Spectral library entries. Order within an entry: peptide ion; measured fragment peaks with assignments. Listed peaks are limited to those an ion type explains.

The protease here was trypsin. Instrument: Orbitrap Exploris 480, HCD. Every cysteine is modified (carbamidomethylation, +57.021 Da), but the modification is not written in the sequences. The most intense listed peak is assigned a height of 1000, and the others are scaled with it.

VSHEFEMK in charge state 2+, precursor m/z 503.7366
129.102 933 <y1-18>
130.086 594 <y1-17>
147.113 830 <y1>
159.113 316 <a2>
187.108 112 <b2>
197.103 81 <internal SH-28>
225.098 462 <internal SH>
239.113 94 <internal HE-28>
260.143 95 <y2-18>
267.108 283 <internal HE>
277.118 97 <internal EF>
278.153 831 <y2>
306.155 156 <b3-18>
324.167 208 <b3>
354.141 191 <internal SHE>
389.187 104 <y3-18>
406.160 113 <internal EFE>
407.199 87 <y3>
410.686 1000 <y6^2>
414.177 100 <internal HEF>
445.197 161 <y7-18^2>
453.209 233 <b4>
454.203 861 <y7^2>
501.207 94 <internal SHEF>
543.219 342 <internal HEFE>
554.263 361 <y4>
600.276 157 <b5>
665.294 110 <y5-18>
683.306 634 <y5>
729.321 287 <b6>
820.364 323 <y6>
907.399 319 <y7>
Certainty: secure

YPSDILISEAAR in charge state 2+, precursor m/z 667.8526
136.076 1000 <imm(Y)>
175.119 334 <y1>
233.129 402 <a2>
261.123 392 <b2>
282.109 155 <internal PSD-18>
300.119 486 <internal PSD>
315.167 179 <y6-17^2>
413.203 198 <internal PSDI>
463.183 150 <b4>
533.267 349 <y5>
646.353 511 <y6>
759.435 716 <y7>
872.522 253 <y8>
987.548 215 <y9>
1074.579 673 <y10>
1171.627 161 <y11>
Certainty: secure